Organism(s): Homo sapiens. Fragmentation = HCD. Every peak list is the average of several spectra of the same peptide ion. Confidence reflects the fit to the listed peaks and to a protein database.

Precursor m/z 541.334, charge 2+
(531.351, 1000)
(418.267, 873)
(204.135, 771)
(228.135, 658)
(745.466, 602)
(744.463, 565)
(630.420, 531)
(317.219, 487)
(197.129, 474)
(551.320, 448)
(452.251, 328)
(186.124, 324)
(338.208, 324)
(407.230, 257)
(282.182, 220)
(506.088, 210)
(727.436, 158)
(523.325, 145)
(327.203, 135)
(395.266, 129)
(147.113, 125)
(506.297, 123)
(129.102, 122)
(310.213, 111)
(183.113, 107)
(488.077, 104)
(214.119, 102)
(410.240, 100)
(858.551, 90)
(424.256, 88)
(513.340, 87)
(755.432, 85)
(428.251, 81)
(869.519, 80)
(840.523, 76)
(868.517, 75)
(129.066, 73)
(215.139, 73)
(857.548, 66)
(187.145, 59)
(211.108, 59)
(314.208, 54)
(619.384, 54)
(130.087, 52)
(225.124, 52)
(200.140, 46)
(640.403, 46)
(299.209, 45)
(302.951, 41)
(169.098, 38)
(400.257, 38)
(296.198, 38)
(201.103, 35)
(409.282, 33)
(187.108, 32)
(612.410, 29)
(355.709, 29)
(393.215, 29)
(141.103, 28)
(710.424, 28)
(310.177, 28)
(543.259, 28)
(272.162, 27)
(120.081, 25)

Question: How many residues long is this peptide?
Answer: A total of 10 residues.

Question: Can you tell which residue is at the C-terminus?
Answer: Lysine, written K.

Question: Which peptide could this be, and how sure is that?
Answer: Q[-17.0265]ILNVLTLGK
Confidence: 99%

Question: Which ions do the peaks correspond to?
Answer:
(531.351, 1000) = y5
(418.267, 873) = y4
(204.135, 771) = y2
(228.135, 658) = LN internal
(745.466, 602) = n/a
(744.463, 565) = y7
(630.420, 531) = y6
(317.219, 487) = y3
(197.129, 474) = a2
(551.320, 448) = b5
(452.251, 328) = b4
(186.124, 324) = y2-H2O
(338.208, 324) = b3
(407.230, 257) = n/a
(282.182, 220) = n/a
(506.088, 210) = n/a
(727.436, 158) = y7-NH3
(523.325, 145) = a5
(327.203, 135) = LNV internal
(395.266, 129) = n/a
(147.113, 125) = y1
(506.297, 123) = n/a
(129.102, 122) = y1-H2O
(310.213, 111) = a3
(183.113, 107) = n/a
(488.077, 104) = n/a
(214.119, 102) = NV internal
(410.240, 100) = n/a
(858.551, 90) = n/a
(424.256, 88) = a4
(513.340, 87) = y5-H2O
(755.432, 85) = n/a
(428.251, 81) = NVLT internal
(869.519, 80) = n/a
(840.523, 76) = y8-NH3
(868.517, 75) = n/a
(129.066, 73) = n/a
(215.139, 73) = LT internal
(857.548, 66) = y8
(187.145, 59) = LT-CO internal
(211.108, 59) = n/a
(314.208, 54) = VLT internal
(619.384, 54) = n/a
(130.087, 52) = y1-NH3
(225.124, 52) = b2
(200.140, 46) = LN-CO internal
(640.403, 46) = n/a
(299.209, 45) = y3-H2O
(302.951, 41) = n/a
(169.098, 38) = n/a
(400.257, 38) = y4-H2O
(296.198, 38) = VLT-H2O internal
(201.103, 35) = n/a
(409.282, 33) = n/a
(187.108, 32) = y2-NH3
(612.410, 29) = y6-H2O
(355.709, 29) = n/a
(393.215, 29) = n/a
(141.103, 28) = n/a
(710.424, 28) = n/a
(310.177, 28) = n/a
(543.259, 28) = n/a
(272.162, 27) = TLG internal
(120.081, 25) = n/a

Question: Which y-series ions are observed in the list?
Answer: y1, y2, y3, y4, y5, y6, y7 and y8.

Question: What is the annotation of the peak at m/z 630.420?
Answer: m/z 630.420: y6, the last 6 residues (VLTLGK), charge 1+.